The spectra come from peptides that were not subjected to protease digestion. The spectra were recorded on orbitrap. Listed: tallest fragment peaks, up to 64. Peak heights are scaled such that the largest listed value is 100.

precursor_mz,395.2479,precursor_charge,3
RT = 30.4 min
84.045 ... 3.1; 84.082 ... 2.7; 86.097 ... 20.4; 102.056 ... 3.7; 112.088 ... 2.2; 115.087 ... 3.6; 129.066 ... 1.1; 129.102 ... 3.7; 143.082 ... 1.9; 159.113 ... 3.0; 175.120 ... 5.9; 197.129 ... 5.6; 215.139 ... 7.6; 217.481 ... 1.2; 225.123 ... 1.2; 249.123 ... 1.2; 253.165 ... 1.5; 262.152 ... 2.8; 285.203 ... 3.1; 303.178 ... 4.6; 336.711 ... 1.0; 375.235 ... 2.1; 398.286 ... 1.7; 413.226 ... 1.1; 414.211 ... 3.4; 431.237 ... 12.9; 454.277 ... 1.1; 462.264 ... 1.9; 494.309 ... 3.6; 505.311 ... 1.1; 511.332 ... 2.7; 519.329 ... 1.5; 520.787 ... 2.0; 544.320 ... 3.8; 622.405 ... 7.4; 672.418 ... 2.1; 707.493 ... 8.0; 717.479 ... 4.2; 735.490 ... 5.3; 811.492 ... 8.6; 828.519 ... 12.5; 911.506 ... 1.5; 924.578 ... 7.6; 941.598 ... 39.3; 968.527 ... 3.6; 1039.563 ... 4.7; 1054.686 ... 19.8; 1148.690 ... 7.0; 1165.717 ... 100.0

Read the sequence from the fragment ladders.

From precursor m/z 395.2479 and charge 3+, the neutral mass comes to 1182.722 Da.

Take water plus a proton (19.018) as the start and read the y series from the C-terminus:
y1 175.120: +156.102 = R
y2 303.178: +128.058 = Q
y3 431.237: +128.059 = Q
y4 544.320: +113.083 = L/I
y5 672.418: +128.098 = K
y6 828.519: +156.101 = R
y7 941.598: +113.079 = L/I
y8 1054.686: +113.088 = L/I
Difference between MH+ and the last y ion: 129.04 = E

So the match is ELIRKLQQR, and its mass works out to 1182.720 Da. The ladders do not distinguish L from I.

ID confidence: 0.99
Identified fragments:
m/z 175.120: y1
m/z 303.178: y2
m/z 431.237: y3
m/z 544.320: y4
m/z 672.418: y5
m/z 336.711: y5 2+
m/z 828.519: y6
m/z 941.598: y7
m/z 1054.686: y8
m/z 505.311: b8 2+
m/z 413.226: y3-H2O
m/z 414.211: y3-NH3
m/z 811.492: y6-NH3
m/z 924.578: y7-NH3
m/z 519.329: y8-NH3 2+
m/z 225.123: b2-H2O
m/z 494.309: b4-H2O
m/z 622.405: b5-H2O
m/z 735.490: b6-H2O
m/z 102.056: a1
m/z 215.139: a2
m/z 285.203: internal RK
m/z 398.286: internal IRK
m/z 84.045: E-H2O immonium
m/z 84.082: K-NH3 immonium
m/z 86.097: L/I immonium
m/z 112.088: R-NH3 immonium